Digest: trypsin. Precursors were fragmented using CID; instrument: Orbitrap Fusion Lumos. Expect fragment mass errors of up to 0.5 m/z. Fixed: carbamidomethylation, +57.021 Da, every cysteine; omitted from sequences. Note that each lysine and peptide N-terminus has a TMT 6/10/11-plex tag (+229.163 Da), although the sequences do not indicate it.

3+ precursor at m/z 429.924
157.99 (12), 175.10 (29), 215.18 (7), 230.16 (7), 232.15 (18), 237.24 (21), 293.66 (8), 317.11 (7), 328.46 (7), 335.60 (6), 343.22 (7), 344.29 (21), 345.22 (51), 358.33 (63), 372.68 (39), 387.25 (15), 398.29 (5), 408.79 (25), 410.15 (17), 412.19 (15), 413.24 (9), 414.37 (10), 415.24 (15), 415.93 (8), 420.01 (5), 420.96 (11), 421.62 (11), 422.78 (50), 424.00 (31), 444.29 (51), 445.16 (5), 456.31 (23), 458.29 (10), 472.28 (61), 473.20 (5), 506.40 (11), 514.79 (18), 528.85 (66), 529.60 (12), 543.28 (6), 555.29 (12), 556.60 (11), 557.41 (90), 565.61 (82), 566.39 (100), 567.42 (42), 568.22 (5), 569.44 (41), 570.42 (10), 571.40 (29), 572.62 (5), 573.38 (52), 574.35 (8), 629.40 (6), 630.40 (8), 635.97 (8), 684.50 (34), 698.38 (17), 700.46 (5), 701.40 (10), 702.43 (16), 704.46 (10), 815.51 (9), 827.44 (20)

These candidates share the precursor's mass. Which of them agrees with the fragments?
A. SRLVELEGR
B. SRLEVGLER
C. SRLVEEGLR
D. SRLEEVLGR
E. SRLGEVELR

Candidate D, SRLEEVLGR.

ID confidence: near certain, 99%
Peaks accounted for:
y1	175.10
y2-NH3	215.18
y2	232.15
b2 2+	237.24
b3 2+	293.66
b1	317.11
y3	345.22
b4 2+	358.33
b5 2+	422.78
y4	444.29
y4 M+1	445.16
b2-NH3	456.31
b6 2+	472.28
b7 2+	528.85
y5-H2O	555.29
b8 2+	557.41
y5	573.38
y5 M+1	574.35
y6	702.43
y7	815.51